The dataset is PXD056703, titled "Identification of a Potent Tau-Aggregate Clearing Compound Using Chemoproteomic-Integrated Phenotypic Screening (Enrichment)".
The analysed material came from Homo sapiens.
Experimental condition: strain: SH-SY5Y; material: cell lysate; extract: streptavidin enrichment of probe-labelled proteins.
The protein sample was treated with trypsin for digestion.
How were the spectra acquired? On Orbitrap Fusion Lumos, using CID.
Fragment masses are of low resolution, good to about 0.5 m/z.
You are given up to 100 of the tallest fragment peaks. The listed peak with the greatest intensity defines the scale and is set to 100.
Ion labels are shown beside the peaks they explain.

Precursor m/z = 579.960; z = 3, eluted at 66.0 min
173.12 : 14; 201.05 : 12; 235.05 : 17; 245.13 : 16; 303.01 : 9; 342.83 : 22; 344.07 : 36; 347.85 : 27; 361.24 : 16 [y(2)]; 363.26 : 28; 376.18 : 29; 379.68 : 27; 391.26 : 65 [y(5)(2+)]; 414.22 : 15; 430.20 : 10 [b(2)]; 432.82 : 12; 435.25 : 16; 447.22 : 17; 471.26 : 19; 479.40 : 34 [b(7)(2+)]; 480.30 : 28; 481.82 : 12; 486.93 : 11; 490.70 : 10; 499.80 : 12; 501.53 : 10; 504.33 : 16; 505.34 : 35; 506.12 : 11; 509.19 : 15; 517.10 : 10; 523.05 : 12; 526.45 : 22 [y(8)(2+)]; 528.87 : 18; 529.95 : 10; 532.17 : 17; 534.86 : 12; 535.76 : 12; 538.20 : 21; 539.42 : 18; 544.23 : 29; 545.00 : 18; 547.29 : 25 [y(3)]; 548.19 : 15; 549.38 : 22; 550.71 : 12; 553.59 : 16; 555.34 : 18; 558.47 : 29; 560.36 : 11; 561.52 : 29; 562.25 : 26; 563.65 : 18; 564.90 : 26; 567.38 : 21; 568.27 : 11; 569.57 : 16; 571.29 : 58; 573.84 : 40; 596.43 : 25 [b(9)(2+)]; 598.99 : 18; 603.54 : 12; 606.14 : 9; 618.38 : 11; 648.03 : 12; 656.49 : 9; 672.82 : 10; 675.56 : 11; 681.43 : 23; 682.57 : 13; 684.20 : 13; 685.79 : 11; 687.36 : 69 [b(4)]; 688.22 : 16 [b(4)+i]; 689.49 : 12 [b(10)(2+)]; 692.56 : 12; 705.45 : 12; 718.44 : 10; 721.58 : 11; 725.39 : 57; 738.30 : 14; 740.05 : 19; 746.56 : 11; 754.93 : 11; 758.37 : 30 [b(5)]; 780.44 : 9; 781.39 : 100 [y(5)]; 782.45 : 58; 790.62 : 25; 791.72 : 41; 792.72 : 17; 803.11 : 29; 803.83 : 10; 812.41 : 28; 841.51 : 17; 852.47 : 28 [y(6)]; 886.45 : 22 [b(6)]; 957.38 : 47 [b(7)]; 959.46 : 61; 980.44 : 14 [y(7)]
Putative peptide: (+229.16)-AEQEAQAPHWWR (confidence 99%)
Mods: a TMT 6/10/11-plex tag on the N-terminus | Elemental formula: C76[13C]4H113N22[15N]O21 | Monoisotopic mass: 1736.8586 Da | Backbone bonds with an ion: 7 of 11 | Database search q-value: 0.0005 | From protein: Large ribosomal subunit protein mL38 (MRPL38, Q96DV4) | Neutral mass: 1736.858 Da